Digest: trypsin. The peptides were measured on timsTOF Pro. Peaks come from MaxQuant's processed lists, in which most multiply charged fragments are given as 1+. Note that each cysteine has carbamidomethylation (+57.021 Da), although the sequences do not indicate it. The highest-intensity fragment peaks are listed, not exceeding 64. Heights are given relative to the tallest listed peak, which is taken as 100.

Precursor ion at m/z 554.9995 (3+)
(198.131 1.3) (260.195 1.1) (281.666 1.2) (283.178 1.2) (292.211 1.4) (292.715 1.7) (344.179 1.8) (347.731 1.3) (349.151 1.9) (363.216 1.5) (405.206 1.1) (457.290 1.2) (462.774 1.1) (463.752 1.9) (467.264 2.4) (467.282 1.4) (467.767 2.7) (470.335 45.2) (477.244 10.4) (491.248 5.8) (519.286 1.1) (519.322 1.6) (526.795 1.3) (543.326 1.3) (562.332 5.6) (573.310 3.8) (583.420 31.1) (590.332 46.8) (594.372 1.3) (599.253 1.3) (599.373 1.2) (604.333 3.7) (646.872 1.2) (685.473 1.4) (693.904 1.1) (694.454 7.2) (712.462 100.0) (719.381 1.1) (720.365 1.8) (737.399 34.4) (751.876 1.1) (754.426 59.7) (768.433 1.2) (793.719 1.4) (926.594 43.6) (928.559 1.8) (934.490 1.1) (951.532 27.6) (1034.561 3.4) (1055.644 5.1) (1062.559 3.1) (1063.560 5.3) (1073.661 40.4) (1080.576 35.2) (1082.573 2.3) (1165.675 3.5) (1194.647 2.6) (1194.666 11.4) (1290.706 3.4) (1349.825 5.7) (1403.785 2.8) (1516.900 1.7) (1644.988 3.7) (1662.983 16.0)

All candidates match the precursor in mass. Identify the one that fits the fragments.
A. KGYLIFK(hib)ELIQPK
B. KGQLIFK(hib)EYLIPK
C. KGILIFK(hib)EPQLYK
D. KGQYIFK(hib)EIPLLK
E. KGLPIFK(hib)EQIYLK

(D)

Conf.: 0.90
Interpreted peaks:
- 260.195: y2
- 292.211: y5++
- 347.731: y6-H2O++
- 349.151: int. GQY
- 467.264: b7-H2O++
- 467.767: b7-H2O++ 13C
- 470.335: y4
- 477.244: b4
- 491.248: int. FK(hib)E
- 562.332: a5
- 573.310: b5-NH3
- 583.420: y5
- 590.332: b5
- 604.333: int. IFK(hib)E
- 694.454: y6-H2O
- 712.462: y6
- 719.381: b6-H2O
- 720.365: b6-NH3
- 737.399: b6
- 926.594: y7
- 951.532: b7
- 1055.644: y8-H2O
- 1062.559: b8-H2O
- 1063.560: b8-NH3
- 1073.661: y8
- 1080.576: b8
- 1290.706: b10
- 1349.825: y10
- 1403.785: b11
- 1516.900: b12
- 1662.983: parent